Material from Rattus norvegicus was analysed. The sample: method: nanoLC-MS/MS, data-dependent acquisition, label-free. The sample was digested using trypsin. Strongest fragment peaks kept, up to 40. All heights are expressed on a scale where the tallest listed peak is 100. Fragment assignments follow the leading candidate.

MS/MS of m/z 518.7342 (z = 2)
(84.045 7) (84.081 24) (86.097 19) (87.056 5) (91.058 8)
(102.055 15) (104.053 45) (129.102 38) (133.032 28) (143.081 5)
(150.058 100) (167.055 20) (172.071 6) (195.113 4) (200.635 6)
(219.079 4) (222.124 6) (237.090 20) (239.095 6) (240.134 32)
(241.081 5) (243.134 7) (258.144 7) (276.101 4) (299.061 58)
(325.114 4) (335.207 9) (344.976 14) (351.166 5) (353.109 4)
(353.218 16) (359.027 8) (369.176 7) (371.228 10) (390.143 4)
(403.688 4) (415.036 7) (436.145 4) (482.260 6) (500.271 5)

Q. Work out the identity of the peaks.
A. y1 +M at 150.058, y2 +S at 237.090, b2 +EK at 258.144, b3 +I at 371.228, b4 +E at 500.271, y2-H2O at 219.079, y3-H2O at 276.101, y4-H2O at 390.143, b2-H2O at 240.134, b3-H2O at 353.218, b4-H2O at 482.260, a1 at 102.055, internal NG at 172.071, internal IE at 243.134, imm E-H2O at 84.045, imm K-NH3 at 84.081, imm L/I at 86.097, imm N at 87.056, imm M at 104.053

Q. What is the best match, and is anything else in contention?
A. EKIEENGSM (99%)